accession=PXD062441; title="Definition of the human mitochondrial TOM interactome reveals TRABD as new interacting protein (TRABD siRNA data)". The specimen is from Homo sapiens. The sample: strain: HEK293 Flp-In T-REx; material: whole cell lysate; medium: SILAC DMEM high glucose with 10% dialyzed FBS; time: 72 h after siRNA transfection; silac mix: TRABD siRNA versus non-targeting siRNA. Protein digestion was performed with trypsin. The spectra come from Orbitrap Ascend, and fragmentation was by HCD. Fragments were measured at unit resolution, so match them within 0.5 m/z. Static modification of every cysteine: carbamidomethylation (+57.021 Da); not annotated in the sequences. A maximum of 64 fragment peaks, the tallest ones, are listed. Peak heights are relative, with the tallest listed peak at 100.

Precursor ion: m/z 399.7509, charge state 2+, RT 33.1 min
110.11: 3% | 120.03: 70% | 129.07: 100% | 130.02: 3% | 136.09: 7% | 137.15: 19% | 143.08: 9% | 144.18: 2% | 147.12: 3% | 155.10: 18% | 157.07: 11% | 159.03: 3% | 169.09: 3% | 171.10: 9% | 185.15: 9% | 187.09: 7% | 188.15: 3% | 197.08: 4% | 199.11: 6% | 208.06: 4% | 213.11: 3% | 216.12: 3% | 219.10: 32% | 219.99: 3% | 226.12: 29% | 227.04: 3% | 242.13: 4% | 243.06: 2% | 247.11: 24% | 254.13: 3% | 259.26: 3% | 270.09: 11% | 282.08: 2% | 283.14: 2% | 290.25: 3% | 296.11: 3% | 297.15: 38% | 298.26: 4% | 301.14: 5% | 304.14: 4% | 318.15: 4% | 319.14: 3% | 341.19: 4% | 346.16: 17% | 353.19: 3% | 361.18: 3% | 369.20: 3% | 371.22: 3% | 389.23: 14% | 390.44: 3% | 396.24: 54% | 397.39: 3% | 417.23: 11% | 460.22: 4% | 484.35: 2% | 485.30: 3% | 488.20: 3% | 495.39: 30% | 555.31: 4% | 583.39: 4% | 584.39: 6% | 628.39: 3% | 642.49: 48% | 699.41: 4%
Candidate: GVFVVAAK(+8), 99%
Mods: a heavy SILAC label on K8 | Molecular formula: C32[13C]6H63N7[15N]2O9 | Monoisotopic mass: 797.4891 Da | Precursor error: -2.3 ppm | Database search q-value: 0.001 | Protein: 3-ketoacyl-CoA thiolase, mitochondrial (ACAA2, P42765) | Protein's organism: Homo sapiens | Neutral mass: 797.487 Da
Fragment matches:
imm F 120.03
a2 129.07
y1-18 137.15
y1 155.10
b2 157.07
y2 226.12
y3 297.15
b3 304.14
y4 396.24
y4+i 397.39
b5-18 484.35
y5 495.39
b6-18 555.31
y6 642.49